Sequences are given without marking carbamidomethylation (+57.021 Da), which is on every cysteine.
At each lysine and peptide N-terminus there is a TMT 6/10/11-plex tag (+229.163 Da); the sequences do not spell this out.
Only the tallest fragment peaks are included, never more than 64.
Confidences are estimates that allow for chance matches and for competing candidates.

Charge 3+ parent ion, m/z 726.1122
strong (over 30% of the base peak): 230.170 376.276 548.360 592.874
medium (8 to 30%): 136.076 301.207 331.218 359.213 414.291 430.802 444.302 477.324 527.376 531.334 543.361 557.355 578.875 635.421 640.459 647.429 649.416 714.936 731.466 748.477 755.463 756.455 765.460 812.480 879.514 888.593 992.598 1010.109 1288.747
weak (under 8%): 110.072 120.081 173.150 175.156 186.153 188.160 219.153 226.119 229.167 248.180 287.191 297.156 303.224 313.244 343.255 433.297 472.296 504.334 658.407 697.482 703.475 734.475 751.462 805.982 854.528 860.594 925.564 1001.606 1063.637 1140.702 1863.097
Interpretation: TISKPQALMTVATK
Confidence: 99%
Elemental formula: C89[13C]12H177N20[15N]3O26S
Theoretical neutral mass: 2175.3269 Da
Precursor error: -5.6 ppm
Matched intensity: 62%
Backbone bonds with an ion: 12 of 13
Annotation:
* 226.119 = internal PQ
* 230.170 = cleaved tag
* 297.156 = internal PQA
* 303.224 = a1
* 331.218 = b1
* 376.276 = y1
* 444.302 = b2
* 477.324 = y2
* 531.334 = b3
* 548.360 = y3
* 557.355 = b6++
* 592.874 = b7++
* 647.429 = y4
* 649.416 = b8++
* 714.936 = b9++
* 748.477 = y5
* 756.455 = b10-H2O++
* 765.460 = b10++
* 805.982 = b11-H2O++
* 860.594 = a4
* 879.514 = y6
* 888.593 = b4
* 992.598 = y7
* 1063.637 = y8
* 1288.747 = y10

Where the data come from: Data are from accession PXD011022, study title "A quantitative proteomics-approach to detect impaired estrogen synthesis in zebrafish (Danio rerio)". The sample was prepared from Danio rerio. Tissue homogenized in urea/thiourea/CHAPS/TEAB; TCEP reduction, iodoacetamide alkylation, overnight trypsin digestion; TMT-6plex labelling and pooling; nanoLC gradient 5–95% acetonitrile, data-dependent acquisition on Q Exactive. Conditions of this sample: material: testis; time: 21 days exposure. The proteins underwent trypsin digestion. Mass spectrometer: Q Exactive.